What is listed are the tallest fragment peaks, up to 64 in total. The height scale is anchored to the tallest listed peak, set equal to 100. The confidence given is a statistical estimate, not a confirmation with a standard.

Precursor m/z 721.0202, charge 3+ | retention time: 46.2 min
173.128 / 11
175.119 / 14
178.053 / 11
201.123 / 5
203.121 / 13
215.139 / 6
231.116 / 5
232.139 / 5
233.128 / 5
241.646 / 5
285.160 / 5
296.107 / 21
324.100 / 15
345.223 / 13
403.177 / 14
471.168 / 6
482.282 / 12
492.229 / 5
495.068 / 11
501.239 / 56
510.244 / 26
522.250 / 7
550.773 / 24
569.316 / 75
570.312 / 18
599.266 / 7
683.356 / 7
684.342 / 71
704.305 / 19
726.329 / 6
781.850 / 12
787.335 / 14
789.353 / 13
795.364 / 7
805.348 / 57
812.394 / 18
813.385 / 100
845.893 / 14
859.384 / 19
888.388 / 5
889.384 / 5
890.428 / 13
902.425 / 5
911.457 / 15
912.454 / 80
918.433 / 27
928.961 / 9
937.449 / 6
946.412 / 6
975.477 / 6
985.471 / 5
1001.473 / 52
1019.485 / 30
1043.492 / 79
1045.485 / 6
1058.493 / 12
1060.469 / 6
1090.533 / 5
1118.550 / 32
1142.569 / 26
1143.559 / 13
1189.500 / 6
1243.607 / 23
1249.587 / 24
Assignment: M[Oxidation]RPSTDTITVMVEN[Deamidated]SHGLR [0.75]; or MRP[Oxidation]STDTITVMVEN[Deamidated]SHGLR [0.25]
Explained peaks, taking the likeliest candidate:
173.128 / 11 (internal TV-CO)
175.119 / 14 (y1)
178.053 / 11 (?)
201.123 / 5 (internal TV)
203.121 / 13 (internal VM-CO)
215.139 / 6 (internal TI)
231.116 / 5 (internal VM)
232.139 / 5 (?)
233.128 / 5 (y4-NH3^2)
241.646 / 5 (y4^2)
285.160 / 5 (y5^2)
296.107 / 21 (?)
324.100 / 15 (?)
345.223 / 13 (y3)
403.177 / 14 (b7^2)
471.168 / 6 (?)
482.282 / 12 (y4)
492.229 / 5 (?)
495.068 / 11 (?)
501.239 / 56 (b9-H2O^2)
510.244 / 26 (b9^2)
522.250 / 7 (y9^2)
550.773 / 24 (b10-H2O^2)
569.316 / 75 (y5)
570.312 / 18 (?)
599.266 / 7 (?)
683.356 / 7 (?)
684.342 / 71 (y6)
704.305 / 19 (b6)
726.329 / 6 (?)
781.850 / 12 (?)
787.335 / 14 (b7-H2O)
789.353 / 13 (?)
795.364 / 7 (y7-H2O)
805.348 / 57 (b7)
812.394 / 18 (?)
813.385 / 100 (y7)
845.893 / 14 (?)
859.384 / 19 (?)
888.388 / 5 (?)
889.384 / 5 (?)
890.428 / 13 (?)
902.425 / 5 (?)
911.457 / 15 (?)
912.454 / 80 (y8)
918.433 / 27 (b8)
928.961 / 9 (?)
937.449 / 6 (?)
946.412 / 6 (?)
975.477 / 6 (?)
985.471 / 5 (?)
1001.473 / 52 (b9-H2O)
1019.485 / 30 (b9)
1043.492 / 79 (y9)
1045.485 / 6 (?)
1058.493 / 12 (?)
1060.469 / 6 (?)
1090.533 / 5 (?)
1118.550 / 32 (b10)
1142.569 / 26 (y10)
1143.559 / 13 (?)
1189.500 / 6 (?)
1243.607 / 23 (y11)
1249.587 / 24 (b11)

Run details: Sample organism: Homo sapiens. Sample conditions: material: depleted plasma; treatment: adalimumab; clinical group: axial spondyloarthritis, non-responder. Proteolytic enzyme: trypsin. Instrument used: Q Exactive HF.